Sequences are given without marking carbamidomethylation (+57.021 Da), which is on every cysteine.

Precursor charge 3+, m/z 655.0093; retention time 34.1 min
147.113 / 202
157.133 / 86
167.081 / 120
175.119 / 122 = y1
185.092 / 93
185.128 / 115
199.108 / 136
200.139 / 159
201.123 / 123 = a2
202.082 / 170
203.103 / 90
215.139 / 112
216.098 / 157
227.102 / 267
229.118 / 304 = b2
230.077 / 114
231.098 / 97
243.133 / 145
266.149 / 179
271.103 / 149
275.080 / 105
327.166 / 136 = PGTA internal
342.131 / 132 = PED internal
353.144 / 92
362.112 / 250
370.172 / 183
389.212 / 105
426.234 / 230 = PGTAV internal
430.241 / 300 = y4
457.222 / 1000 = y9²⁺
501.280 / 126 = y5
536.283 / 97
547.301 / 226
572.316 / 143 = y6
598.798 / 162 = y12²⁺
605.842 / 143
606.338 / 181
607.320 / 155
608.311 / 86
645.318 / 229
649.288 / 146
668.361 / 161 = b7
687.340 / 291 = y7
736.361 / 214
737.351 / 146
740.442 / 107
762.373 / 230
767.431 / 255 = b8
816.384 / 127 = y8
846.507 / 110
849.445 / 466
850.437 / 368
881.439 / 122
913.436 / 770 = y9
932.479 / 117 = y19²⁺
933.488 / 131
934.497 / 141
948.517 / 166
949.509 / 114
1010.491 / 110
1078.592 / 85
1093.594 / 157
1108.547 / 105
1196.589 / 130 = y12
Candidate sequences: {"VELPGTAVPSVPEDAAPASR": 0.99}
Modifications: none
Matched intensity: 39%
Cleavages seen: 11 of 19
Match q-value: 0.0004
Measured neutral mass: 1962.006 Da
Residues whose order the peaks leave open: L3-A7, P9-V11, P17-S19
Probably mixed in: SNCVLEAFGNAK, 2+, precursor 655.31. Ions: 147.113 y1, 202.082 b2, 362.112 b3, 389.212 y4, 536.283 y5, 607.320 y6, 736.361 y7, 849.445 y8, 948.517 y9, 1108.547 y10

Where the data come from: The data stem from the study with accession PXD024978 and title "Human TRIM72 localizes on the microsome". Biological source: Homo sapiens. Sample conditions: strain: HEK293T; material: TRIM72-bound microvesicle fraction (size exclusion chromatography); genotype: overexpression of 2xStrep-tagged human TRIM72; time: 48 h after transfection; extract: streptactin affinity purification and size exclusion fraction, FASP digest. Proteolysis was carried out with trypsin. Precursors were fragmented using HCD; instrument: Q Exactive.